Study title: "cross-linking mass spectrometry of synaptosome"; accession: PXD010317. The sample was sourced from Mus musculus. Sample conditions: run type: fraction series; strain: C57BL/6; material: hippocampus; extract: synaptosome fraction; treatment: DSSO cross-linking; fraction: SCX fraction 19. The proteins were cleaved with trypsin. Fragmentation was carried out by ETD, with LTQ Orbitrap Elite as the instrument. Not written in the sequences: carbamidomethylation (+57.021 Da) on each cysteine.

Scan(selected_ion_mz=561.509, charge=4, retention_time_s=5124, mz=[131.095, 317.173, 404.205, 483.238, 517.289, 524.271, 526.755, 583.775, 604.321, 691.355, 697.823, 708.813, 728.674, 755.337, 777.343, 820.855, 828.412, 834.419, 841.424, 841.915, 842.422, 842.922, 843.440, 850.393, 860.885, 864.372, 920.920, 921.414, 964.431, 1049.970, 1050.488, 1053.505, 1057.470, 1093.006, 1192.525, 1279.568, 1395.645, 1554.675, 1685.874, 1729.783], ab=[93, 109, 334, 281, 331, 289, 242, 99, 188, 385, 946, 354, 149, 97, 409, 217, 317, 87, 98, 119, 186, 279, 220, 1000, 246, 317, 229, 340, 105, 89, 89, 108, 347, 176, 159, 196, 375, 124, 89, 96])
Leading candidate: ETIYDPNMPNSHHSSLSWK
Confidence in the match: 0.99
Modified residues: none; Formula: C98H143N27O32S; Monoisotopic mass: 2242.0113 Da; Backbone bonds with an ion: 12 of 18; Residues whose order the peaks leave open: E1-Y4, D5-N7, M8-P9
Annotation: z1 131.10; z2 317.17; z3 404.21; z4 517.29; z5 604.32; z6 691.36; z7 828.41; z8++ 483.24; z9++ 526.76; z10++ 583.78; z12++ 697.82; z15++ 860.89; c4 524.27; c7 850.39; c10 1192.53; c11 1279.57; c12++ 708.81; c13++ 777.34; c14++ 820.86; c15++ 864.37; c16++ 920.92; c17++ 964.43; c18++ 1057.47; z9+H 1053.51; z12+H 1395.65; c16++ isotope 921.41